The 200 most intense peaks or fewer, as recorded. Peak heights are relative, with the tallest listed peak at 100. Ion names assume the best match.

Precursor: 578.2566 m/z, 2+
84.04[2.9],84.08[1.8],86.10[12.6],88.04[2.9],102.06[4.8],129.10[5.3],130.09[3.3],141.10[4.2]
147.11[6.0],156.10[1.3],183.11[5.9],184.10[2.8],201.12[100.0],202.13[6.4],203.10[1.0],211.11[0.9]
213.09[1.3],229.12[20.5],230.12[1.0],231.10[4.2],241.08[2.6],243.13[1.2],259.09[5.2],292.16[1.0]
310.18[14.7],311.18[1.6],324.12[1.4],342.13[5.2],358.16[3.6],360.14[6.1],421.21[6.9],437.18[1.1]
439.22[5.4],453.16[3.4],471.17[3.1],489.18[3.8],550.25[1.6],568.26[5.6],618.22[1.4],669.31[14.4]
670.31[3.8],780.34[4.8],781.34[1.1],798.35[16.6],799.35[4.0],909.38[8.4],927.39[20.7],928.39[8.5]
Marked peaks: 147.11: y1, 310.18: y2, 439.22: y3, 568.26: y4, 669.31: y5, 798.35: y6, 927.39: y7, 229.12: b2, 358.16: b3, 129.10: y1-H2O, 130.09: y1-NH3, 292.16: y2-H2O, 421.21: y3-H2O, 550.25: y4-H2O, 780.34: y6-H2O, 909.38: y7-H2O, 211.11: b2-H2O, 88.04: a1, 201.12: a2, 203.10: internal ET-CO, 213.09: internal ET-H2O, 231.10: internal ET, 241.08: internal EE-H2O, 243.13: internal LE, 259.09: internal EE, 342.13: internal EET-H2O, 360.14: internal EET, 489.18: internal EETE, 84.04: imm. E-H2O, 84.08: imm. K-NH3, 86.10: imm. L/I, 102.06: imm. E, 202.13: a2 isotope, 230.12: b2 isotope, 311.18: y2 isotope, 670.31: y5 isotope, 781.34: y6-H2O isotope, 799.35: y6 isotope, 928.39: y7 isotope
Interpretation: DLEETEEYK (prob. 99%)
PTMs: none
Precursor mass error: +0.6 ppm
Intensity explained: 93%
Backbone bonds with an ion: 7 of 8
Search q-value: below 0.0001
Order not fixed by the main ion series: D1-L2

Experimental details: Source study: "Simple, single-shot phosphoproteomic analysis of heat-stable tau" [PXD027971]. The study's record names Macaca mulatta and Rattus norvegicus. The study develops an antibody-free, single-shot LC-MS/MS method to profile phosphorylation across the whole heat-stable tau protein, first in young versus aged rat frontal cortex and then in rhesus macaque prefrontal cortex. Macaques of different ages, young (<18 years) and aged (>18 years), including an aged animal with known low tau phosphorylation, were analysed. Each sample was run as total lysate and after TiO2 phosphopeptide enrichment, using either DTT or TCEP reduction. Sample conditions: material: dorsolateral prefrontal cortex; time: 28.6 years of age; age group: aged; extract: heat-stable fraction, total lysate (unenriched). Protein cleavage by trypsin. Acquired on Q Exactive.